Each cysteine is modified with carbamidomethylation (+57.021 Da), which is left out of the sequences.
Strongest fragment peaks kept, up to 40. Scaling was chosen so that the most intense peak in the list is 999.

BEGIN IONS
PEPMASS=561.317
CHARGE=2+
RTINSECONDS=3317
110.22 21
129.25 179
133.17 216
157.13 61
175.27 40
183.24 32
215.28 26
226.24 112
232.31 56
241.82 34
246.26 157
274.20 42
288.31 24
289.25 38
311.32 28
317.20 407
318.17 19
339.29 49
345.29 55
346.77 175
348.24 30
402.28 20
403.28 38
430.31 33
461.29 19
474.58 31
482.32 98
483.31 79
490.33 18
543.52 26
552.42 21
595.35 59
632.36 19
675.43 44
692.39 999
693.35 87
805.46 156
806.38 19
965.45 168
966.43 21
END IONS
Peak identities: 175.27 y1, 232.31 y2, 345.29 y3, 482.32 y4, 595.35 y5, 692.39 y6, 346.77 y6 2+, 805.46 y7, 403.28 y7 2+, 965.45 y8, 317.20 b3, 430.31 b4, 215.28 y2-NH3, 675.43 y6-NH3, 129.25 a2, 289.25 a3, 402.28 a4, 552.42 precursor-H2O 2+, 110.22 imm(H), 693.35 y6 M+1, 806.38 y7 M+1, 966.43 y8 M+1
Peptide: GVCLPLHLGR
Estimated probability: 99%
Elemental formula: C49H84N16O12S
Calculated mass: 1120.6175 Da
Backbone bonds with an ion: 8 of 9
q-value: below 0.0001
Neutral mass: 1120.619 Da
Residues the ladder does not order: G1-V2

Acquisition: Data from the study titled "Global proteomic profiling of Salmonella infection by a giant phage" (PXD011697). The sample analysed here came from Salmonella phage SPN3US. Recorded for this sample: material: cells; medium: M9CA medium with glucose. Enzymatic digestion was performed using trypsin. Data were collected on Orbitrap Fusion Lumos. Fragments were measured at unit resolution, so match them within 0.5 m/z.